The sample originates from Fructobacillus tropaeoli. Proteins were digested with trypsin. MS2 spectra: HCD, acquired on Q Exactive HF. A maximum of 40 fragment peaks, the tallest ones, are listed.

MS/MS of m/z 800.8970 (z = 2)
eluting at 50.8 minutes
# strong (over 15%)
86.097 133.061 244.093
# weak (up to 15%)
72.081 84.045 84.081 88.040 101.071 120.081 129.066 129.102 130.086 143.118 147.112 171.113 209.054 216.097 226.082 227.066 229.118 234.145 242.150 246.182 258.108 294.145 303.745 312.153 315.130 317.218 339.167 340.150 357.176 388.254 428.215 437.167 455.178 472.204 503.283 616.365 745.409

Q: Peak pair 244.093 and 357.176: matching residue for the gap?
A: The two peaks differ by 113.083; this matches leucine or isoleucine (L/I), residue mass 113.084.

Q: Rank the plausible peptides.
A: DQIDQANAEIDAAVK (confidence 0.99)

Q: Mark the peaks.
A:
72.08: immonium V
84.05: immonium E-H2O
84.08: immonium K-NH3
86.10: immonium L/I
88.04: a(1)
101.07: immonium Q
129.10: y(1)-H2O
130.09: y(1)-NH3
143.12: AV-CO internal
147.11: y(1)
171.11: AV internal
216.10: a(2)
226.08: b(2)-H2O
227.07: b(2)-NH3
229.12: ID internal
242.15: QI internal
244.09: b(2)
246.18: y(2)
258.11: DAA internal
315.13: DQA internal
317.22: y(3)
339.17: b(3)-H2O
340.15: b(3)-NH3
357.18: b(3)
388.25: y(4)
428.22: IDQA internal
455.18: b(4)-NH3
472.20: b(4)
503.28: y(5)
616.37: y(6)
745.41: y(7)

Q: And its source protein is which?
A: Exopolysaccharide export protein/domain GumC/Wzc1 (GumC) (R53137_KAKDMLNK_00104, A0ABN9YNG7), residues 3137 to 3151.